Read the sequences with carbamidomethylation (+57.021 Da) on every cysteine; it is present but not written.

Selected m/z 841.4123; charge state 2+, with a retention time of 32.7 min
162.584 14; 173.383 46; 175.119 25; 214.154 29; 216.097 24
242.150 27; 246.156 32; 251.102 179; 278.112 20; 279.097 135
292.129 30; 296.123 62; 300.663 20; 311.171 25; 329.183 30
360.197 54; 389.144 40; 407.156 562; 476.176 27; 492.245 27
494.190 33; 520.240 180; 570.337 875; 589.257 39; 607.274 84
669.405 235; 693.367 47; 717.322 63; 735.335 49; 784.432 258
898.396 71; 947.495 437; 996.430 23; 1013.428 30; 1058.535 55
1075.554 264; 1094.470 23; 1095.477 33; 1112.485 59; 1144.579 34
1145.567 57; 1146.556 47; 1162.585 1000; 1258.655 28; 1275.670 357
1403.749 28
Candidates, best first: {"DYQISQYDVPINAR": 0.99}
PTMs: none | Molecular formula: C74H112N20O25 | Mass error: -0.4 ppm | Intensity explained: 95% | Backbone bonds with an ion: 11 of 13 | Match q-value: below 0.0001 | Neutral mass: 1680.810 Da
Assigned peaks: 175.12 is y1 | 214.15 is int. QI-CO | 216.10 is int. SQ | 242.15 is int. QI | 246.16 is y2 | 251.10 is a2 | 279.10 is b2 | 292.13 is int. YQ | 311.17 is int. QIS-H2O | 329.18 is int. QIS | 360.20 is y3 | 389.14 is b3-H2O | 407.16 is b3 | 492.25 is a4 | 494.19 is int. SQYD | 520.24 is b4 | 570.34 is y5 | 589.26 is b5-H2O | 607.27 is b5 | 669.41 is y6 | 693.37 is y12-H2O++ | 717.32 is b6-H2O | 735.34 is b6 | 784.43 is y7 | 898.40 is b7 | 947.50 is y8 | 1013.43 is b8 | 1058.54 is y9-NH3 | 1075.55 is y9 | 1094.47 is b9-H2O | 1112.49 is b9 | 1144.58 is y10-H2O | 1145.57 is y10-NH3 | 1162.59 is y10 | 1258.66 is y11-NH3 | 1275.67 is y11

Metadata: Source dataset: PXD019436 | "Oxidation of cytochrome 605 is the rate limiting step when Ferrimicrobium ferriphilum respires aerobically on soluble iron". The sample originates from Ferrimicrobium acidiphilum DSM 19497. Sample details: strain: DSM 19497; material: cells. The digest was prepared with trypsin. These are HCD spectra acquired on Orbitrap Fusion.